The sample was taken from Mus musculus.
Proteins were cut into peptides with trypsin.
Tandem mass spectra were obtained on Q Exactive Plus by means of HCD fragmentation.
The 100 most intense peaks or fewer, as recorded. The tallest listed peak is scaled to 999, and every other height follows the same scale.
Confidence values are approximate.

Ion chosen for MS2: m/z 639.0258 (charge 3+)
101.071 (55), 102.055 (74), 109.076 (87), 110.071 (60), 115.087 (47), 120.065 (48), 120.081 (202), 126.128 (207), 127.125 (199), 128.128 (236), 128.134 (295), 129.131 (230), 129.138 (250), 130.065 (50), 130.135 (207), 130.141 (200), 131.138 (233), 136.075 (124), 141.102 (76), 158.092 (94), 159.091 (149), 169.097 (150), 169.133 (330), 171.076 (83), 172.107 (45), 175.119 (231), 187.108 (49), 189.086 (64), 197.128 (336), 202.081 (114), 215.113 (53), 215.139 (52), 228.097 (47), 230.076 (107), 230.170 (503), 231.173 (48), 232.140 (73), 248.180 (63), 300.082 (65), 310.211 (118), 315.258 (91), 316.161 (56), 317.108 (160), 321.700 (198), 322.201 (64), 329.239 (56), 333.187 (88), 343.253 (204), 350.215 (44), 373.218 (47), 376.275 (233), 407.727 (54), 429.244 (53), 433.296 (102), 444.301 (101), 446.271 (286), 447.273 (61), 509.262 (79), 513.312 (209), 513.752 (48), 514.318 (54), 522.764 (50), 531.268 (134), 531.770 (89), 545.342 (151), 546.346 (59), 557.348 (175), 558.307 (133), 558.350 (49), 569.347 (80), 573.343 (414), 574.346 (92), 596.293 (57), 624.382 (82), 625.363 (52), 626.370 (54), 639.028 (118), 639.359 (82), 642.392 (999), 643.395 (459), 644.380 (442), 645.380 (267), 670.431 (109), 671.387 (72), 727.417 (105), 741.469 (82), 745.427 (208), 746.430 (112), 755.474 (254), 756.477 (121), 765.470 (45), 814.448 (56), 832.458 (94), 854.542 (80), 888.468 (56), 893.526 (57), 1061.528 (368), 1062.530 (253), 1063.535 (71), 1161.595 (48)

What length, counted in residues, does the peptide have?
The peptide is 16 residues long.

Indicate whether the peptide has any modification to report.
Yes. Modification entry: a TMT 6/10/11-plex tag on the N-terminus.

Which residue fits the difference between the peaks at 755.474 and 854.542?
They sit 99.068 apart, and that matches valine (V) (residue mass 99.068).

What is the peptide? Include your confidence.
(+229.16)-ITEATSNDVLPVLTGR, confident, 99%

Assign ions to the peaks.
175.119 (y1), 232.140 (y2), 333.187 (y3), 446.271 (y4), 545.342 (y5), 642.392 (y6), 321.700 (y6(2+)), 755.474 (y7), 854.542 (y8), 343.253 (b1), 444.301 (b2), 573.343 (b3), 644.380 (b4), 745.427 (b5), 832.458 (b6), 1061.528 (b8), 158.092 (y1-NH3), 215.113 (y2-NH3), 316.161 (y3-NH3), 429.244 (y4-NH3), 624.382 (y6-H2O), 625.363 (y6-NH3), 626.370 (b4-H2O), 727.417 (b5-H2O), 814.448 (b6-H2O), 315.258 (a1), 639.028 (precursor(3+)), 169.133 (internal-PV-CO), 171.076 (internal-TS-H2O), 189.086 (internal-TS), 197.128 (internal-PV), 202.081 (internal-SN), 215.139 (internal-LT), 230.076 (internal-ND), 310.211 (internal-VLP), 317.108 (internal-SND), 102.055 (Imm-E), 230.170 (cleaved tag), 126.128 (reporter ion), 127.125 (reporter ion), 128.128 (reporter ion), 128.134 (reporter ion), 129.131 (reporter ion), 129.138 (reporter ion), 130.135 (reporter ion), 130.141 (reporter ion), 131.138 (reporter ion), 231.173 (cleaved tag+i), 322.201 (y6(2+)+i), 447.273 (y4+i), 546.346 (y5+i), 574.346 (b3+i), 639.359 (precursor(3+)+i), 643.395 (y6+i), 645.380 (b4+i), 746.430 (b5+i), 756.477 (y7+i), 1062.530 (b8+i), 1063.535 (b8+2i)